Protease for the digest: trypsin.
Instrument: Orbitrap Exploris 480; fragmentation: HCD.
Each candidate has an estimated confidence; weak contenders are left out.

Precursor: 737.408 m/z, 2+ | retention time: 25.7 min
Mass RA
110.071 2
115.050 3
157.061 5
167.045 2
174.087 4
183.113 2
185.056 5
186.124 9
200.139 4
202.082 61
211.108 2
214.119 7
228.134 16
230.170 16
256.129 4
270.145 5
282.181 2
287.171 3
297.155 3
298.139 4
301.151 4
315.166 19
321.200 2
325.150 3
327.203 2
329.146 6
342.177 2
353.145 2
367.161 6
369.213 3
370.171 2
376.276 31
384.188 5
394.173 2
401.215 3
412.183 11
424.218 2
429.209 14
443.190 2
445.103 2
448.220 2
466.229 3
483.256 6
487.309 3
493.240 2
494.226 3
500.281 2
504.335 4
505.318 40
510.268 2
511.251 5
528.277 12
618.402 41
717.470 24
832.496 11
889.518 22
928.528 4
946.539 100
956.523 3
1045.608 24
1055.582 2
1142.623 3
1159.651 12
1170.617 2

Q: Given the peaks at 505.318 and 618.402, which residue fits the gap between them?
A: Difference 113.084, in line with leucine or isoleucine (L/I) (residue mass 113.084).

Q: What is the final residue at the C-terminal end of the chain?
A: It is lysine (K).

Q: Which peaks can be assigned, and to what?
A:
* 376.276 = y1 +K[+229.1629]
* 505.318 = y2 +E
* 618.402 = y3 +I
* 717.470 = y4 +V
* 832.496 = y5 +D
* 889.518 = y6 +G
* 946.539 = y7 +G
* 1045.608 = y8 +V
* 1159.651 = y9 +N
* 202.082 = b2 +SN
* 315.166 = b3 +L
* 429.209 = b4 +N
* 528.277 = b5 +V
* 487.309 = y2-18
* 928.528 = y7-18
* 1142.623 = y9-17
* 185.056 = b2-17
* 297.155 = b3-18
* 298.139 = b3-17
* 412.183 = b4-17
* 510.268 = b5-18
* 511.251 = b5-17
* 174.087 = a2
* 287.171 = a3
* 401.215 = a4
* 500.281 = a5
* 115.050 = internal-GG
* 186.124 = internal-NV-28
* 200.139 = internal-NL-28
* 214.119 = internal-NV
* 228.134 = internal-NL
* 327.203 = internal-LNV
* 329.146 = internal-VGGD
* 342.177 = internal-NLN
* 230.170 = tag ion

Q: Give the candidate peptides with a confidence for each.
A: SNLNVGGDVIEK[+229.1629]
Certainty: 0.99

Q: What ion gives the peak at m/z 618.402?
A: mz=618.402; ion=y3; description=the last 3 residues (IEK), charge 1+

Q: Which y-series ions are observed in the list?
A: y1, y2, y3, y4, y5, y6, y7, y8 and y9.

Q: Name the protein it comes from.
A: Efflux RND transporter permease subunit (EG352_12335, A0A4U8VQW7, Chryseobacterium indologenes), residues 212 to 223; the same sequence is also encoded elsewhere (other genes: 5).